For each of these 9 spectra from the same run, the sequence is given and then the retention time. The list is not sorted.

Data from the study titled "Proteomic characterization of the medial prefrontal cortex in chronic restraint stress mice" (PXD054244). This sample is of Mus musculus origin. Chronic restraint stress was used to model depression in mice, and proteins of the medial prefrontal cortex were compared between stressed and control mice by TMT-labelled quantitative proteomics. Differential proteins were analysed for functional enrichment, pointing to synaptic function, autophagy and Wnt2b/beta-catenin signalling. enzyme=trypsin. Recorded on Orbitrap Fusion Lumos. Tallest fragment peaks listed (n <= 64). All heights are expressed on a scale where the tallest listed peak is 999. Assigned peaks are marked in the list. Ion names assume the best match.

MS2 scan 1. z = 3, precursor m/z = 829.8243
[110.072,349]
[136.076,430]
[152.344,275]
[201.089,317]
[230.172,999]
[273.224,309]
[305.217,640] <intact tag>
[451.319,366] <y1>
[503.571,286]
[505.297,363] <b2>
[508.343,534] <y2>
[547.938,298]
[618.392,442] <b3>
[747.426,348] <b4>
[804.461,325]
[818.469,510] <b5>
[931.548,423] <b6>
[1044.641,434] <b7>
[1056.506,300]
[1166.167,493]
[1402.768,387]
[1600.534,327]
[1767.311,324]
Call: (+304.21)-AELEALLSSK(+304.21)DDVGK(+304.21) [99%]
Recorded at 48.1 min

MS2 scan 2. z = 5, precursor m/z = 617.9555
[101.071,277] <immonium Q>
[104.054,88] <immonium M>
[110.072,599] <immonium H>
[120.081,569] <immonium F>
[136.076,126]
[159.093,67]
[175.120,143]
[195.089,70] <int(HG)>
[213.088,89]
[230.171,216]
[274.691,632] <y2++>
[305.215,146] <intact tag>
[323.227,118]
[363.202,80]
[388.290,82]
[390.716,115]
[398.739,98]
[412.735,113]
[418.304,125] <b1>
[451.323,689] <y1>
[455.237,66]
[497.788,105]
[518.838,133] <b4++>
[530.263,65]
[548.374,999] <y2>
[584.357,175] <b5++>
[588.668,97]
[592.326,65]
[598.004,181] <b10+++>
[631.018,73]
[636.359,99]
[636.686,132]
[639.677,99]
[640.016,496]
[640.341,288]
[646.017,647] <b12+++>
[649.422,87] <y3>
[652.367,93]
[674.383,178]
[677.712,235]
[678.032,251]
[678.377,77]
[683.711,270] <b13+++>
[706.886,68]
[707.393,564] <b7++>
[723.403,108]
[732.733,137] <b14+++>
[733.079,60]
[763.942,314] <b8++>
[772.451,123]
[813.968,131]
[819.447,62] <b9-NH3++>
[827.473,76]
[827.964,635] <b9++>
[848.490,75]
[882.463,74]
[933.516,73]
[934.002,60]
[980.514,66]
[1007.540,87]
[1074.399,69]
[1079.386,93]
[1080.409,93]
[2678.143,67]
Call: (+304.21)-LK(+304.21)GEMMDLQHGSLFLQTPK(+304.21) [99%]
Recorded at 46.8 min

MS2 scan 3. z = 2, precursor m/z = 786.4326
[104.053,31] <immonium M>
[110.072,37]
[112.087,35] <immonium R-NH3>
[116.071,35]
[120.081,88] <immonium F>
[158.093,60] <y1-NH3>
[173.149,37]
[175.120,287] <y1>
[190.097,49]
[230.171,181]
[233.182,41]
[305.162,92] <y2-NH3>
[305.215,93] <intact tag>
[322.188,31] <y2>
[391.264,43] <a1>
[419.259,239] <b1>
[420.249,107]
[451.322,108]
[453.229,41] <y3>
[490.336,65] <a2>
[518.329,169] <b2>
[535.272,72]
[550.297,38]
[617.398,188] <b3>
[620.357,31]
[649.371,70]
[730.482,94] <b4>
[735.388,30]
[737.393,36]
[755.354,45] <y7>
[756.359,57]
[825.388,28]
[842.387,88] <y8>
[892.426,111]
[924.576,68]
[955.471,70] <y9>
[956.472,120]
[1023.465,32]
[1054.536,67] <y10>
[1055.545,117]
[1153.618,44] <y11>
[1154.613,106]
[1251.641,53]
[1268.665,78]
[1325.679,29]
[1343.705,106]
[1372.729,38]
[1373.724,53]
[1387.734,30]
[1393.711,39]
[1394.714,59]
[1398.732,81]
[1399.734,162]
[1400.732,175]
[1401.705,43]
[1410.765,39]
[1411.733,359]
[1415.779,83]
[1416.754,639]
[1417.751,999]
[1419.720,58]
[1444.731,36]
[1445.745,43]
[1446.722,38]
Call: (+304.21)-NVVLSGGSTMFR [99%]
Recorded at 39.8 min

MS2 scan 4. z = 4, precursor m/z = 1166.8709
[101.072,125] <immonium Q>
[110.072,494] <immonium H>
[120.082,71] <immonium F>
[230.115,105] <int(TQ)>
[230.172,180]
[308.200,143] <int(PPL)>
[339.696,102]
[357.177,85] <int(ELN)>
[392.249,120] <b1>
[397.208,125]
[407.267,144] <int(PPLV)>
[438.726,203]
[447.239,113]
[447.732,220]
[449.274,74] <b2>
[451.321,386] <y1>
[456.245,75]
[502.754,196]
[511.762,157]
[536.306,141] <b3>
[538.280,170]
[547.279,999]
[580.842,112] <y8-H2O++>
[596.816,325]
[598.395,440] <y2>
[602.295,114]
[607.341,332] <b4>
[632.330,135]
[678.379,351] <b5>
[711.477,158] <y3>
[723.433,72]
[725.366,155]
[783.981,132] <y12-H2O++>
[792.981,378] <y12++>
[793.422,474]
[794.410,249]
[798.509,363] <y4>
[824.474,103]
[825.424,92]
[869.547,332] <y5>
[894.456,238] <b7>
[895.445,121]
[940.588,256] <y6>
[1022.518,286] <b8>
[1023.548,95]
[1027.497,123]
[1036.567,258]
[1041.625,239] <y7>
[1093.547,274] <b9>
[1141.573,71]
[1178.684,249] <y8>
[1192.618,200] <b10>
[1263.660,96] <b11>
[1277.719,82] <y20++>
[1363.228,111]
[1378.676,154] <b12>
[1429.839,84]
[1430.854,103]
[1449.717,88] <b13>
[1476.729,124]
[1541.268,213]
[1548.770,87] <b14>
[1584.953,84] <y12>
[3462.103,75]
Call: (+304.21)-SGSAADTQAVADAVTYQLGFHSIELNEPPLVHTAASLFK(+304.21) [99%]
Recorded at 58.4 min

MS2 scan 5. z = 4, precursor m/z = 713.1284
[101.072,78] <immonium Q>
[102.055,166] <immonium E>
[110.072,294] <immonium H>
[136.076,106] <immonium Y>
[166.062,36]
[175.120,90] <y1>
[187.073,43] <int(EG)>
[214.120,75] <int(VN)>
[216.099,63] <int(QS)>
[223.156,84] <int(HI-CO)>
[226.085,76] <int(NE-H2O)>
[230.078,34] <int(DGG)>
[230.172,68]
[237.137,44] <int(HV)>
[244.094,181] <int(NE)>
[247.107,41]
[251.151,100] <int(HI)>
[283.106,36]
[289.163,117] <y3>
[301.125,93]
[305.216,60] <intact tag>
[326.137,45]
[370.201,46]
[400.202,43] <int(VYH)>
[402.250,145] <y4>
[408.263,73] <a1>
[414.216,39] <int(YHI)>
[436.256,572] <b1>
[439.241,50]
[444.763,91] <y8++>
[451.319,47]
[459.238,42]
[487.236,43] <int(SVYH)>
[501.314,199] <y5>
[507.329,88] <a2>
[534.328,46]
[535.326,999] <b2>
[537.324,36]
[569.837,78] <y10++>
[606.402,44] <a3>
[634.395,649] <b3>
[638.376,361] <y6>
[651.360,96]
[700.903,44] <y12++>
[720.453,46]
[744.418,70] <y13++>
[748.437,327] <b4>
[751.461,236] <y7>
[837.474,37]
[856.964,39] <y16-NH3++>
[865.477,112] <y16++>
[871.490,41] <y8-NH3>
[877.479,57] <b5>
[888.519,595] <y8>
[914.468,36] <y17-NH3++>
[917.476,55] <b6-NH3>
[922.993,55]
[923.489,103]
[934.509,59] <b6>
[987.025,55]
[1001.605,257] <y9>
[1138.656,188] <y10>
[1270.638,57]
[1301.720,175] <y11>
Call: (+304.21)-MVVNEGADGGQSVYHIHLHVLGGR [99%]
Recorded at 36.4 min

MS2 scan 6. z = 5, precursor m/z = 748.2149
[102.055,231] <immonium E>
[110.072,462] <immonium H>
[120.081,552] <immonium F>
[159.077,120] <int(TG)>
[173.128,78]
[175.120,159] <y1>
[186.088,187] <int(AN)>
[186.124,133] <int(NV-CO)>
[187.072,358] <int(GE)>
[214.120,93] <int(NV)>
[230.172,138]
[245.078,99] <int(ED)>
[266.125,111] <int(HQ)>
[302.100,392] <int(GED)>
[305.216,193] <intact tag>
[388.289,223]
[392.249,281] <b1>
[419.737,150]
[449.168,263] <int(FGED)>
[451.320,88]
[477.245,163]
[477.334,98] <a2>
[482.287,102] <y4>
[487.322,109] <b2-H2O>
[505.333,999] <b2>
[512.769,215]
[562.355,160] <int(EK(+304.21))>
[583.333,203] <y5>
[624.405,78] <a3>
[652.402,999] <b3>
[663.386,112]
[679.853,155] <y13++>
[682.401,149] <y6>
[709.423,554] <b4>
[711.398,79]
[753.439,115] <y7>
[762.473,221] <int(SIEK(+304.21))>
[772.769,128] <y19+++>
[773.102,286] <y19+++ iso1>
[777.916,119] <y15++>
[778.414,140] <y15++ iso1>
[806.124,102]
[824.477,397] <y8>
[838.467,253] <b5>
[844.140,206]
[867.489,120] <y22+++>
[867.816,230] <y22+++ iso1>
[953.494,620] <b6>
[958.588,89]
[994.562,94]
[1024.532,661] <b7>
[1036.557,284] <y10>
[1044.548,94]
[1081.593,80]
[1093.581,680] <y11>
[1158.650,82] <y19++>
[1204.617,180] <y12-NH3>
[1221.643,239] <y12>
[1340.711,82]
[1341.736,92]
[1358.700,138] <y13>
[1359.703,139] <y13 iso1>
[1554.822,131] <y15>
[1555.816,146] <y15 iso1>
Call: (+304.21)-SIFGEDALANVSIEK(+304.21)PVHQGPDAAVTGHIR [99%]
Recorded at 42.0 min

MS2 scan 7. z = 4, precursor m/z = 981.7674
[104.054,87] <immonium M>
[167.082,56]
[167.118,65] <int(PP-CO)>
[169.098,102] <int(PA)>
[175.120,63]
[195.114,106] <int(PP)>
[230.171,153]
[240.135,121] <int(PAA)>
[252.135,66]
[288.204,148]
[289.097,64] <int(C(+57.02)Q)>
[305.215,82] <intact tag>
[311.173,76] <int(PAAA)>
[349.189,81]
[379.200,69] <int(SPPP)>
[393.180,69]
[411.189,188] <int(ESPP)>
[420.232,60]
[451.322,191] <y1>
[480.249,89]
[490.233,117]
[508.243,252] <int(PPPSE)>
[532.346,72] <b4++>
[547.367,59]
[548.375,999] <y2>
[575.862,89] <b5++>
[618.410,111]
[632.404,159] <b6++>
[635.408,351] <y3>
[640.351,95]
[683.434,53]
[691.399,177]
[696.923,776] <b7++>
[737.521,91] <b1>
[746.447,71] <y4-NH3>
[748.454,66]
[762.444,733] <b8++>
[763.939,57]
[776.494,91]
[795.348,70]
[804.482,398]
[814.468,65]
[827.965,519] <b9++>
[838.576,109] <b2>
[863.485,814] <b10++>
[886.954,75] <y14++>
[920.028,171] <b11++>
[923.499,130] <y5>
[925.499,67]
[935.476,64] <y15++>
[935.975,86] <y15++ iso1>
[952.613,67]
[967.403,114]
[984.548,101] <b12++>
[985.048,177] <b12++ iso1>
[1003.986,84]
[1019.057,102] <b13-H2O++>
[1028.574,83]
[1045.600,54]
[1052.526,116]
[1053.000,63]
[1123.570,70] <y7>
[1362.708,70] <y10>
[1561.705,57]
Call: (+304.21)-K(+304.21)TPQSLEMMAIESPPPSEPAAAEC(+57.02)QSPK(+304.21) [99%]
Recorded at 40.8 min

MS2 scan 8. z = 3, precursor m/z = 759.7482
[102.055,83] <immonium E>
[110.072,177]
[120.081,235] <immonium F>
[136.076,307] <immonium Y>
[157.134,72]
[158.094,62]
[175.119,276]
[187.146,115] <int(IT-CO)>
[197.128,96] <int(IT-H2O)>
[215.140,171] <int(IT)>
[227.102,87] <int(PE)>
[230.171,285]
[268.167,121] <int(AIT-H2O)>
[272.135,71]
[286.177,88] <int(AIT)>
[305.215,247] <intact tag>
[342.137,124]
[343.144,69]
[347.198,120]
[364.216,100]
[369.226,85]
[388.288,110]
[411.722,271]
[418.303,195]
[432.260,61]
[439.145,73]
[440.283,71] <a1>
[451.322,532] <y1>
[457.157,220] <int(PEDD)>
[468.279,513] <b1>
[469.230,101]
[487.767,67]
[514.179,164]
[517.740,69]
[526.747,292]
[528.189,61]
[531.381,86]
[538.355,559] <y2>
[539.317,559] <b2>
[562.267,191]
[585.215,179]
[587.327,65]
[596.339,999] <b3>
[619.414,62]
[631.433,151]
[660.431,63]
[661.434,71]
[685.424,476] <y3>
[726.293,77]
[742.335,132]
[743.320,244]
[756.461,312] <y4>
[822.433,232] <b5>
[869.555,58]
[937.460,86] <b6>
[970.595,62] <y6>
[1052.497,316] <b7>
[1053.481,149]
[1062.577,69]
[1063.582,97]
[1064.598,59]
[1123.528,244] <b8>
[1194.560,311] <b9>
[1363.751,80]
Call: (+304.21)-YAGPEDDAAITLAFSK(+304.21) [99%]
Recorded at 50.0 min

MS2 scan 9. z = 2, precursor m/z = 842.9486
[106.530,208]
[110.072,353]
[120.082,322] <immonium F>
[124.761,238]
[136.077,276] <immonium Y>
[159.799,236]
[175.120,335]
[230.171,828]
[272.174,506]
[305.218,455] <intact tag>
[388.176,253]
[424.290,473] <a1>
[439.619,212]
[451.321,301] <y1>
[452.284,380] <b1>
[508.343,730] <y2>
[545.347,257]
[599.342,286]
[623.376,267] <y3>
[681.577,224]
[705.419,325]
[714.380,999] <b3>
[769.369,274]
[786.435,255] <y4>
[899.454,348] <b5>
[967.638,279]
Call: (+304.21)-FFDANYDGK(+304.21) [99%]
Recorded at 43.2 min